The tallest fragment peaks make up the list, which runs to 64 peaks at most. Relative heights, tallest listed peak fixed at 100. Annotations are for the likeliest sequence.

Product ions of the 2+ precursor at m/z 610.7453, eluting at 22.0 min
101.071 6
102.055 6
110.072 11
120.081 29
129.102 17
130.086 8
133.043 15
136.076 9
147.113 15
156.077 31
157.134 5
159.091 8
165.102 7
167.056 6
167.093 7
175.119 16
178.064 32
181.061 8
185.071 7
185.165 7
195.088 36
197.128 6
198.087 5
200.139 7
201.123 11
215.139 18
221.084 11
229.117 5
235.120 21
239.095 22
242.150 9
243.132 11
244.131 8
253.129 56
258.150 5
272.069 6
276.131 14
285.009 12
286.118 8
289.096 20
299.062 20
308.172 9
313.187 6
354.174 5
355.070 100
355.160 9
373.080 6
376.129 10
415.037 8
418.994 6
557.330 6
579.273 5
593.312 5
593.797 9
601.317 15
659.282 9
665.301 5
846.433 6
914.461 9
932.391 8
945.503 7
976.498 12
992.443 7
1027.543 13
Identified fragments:
ion	m/z
y1	156.08
y2	253.13
y3	354.17
y6	659.28
y8	932.39
b2	289.10
b3	376.13
y2-H2O	235.12
b2-NH3	272.07
a1	133.04
Q immonium	101.07
H immonium	110.07
W immonium	159.09
Best hit: C[+57.0215]QSWSSMTPH
Probability correct: 99%
PTMs: carbamidomethylation on C1 | Theoretical neutral mass: 1219.4750 Da | Error: +0.8 ppm | Bond coverage: 6 of 9 | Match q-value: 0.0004 | Peptide ends: one end was not made by the enzyme | Order not shown by the fragments: C1-Q2, S5-M7

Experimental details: The sample is from Homo sapiens. Sample conditions: strain: HEK293T; material: cell lysate; extract: anti-FLAG immunoprecipitate, 3×FLAG peptide eluate; time: 48 h after transfection. Digest: trypsin. Instrument and fragmentation method: Q Exactive HF, HCD.